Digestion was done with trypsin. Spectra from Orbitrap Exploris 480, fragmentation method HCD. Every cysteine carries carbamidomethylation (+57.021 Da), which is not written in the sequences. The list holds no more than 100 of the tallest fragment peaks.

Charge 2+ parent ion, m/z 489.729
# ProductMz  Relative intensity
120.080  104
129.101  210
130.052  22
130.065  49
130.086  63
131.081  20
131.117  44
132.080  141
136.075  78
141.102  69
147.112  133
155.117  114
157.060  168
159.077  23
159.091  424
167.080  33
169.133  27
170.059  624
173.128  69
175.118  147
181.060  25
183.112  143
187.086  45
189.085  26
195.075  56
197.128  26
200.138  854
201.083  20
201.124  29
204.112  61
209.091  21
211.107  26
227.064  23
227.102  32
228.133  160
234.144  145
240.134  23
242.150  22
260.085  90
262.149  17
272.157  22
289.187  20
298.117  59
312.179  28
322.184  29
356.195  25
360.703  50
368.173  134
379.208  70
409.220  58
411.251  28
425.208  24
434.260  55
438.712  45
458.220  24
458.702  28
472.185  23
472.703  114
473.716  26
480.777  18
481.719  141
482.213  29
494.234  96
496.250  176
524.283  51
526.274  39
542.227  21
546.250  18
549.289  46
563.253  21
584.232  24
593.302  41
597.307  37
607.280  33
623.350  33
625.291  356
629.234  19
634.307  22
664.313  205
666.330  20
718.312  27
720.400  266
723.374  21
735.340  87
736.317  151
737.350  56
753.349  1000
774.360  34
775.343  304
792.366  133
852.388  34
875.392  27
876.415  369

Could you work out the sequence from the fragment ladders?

The 2+ precursor ion, m/z 489.729, has neutral mass 977.443 Da.

In the y series, reading runs from the C-terminus and begins at water plus a proton (19.018):
y1 147.112: +128.094 = K
y2 234.144: +87.032 = S
y4 434.260: +200.116 = a gap that could be L/I + S, or T + V
y5 549.289: +115.029 = D
y6 664.313: +115.024 = D
y7 792.366: +128.053 = Q
Last y ion to whole peptide (MH+): 186.08 = W

Putting the steps together: WQDD{200.116}SK. This is not a full sequence.

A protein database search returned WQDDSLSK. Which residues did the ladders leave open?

- SL: calculated 200.116, observed 200.116
The peptide's calculated mass is 977.445 Da.

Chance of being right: 99%
Interpreted peaks: y1 +K (147.11); y2 +S (234.14); y4 +SL (434.26); y5 +D (549.29); y6 +D (664.31); y7 +Q (792.37); y1-H2O (129.10); y1-NH3 (130.09); y7-H2O (774.36); y7-NH3 (775.34); b2-NH3 (298.12); imm W (159.09)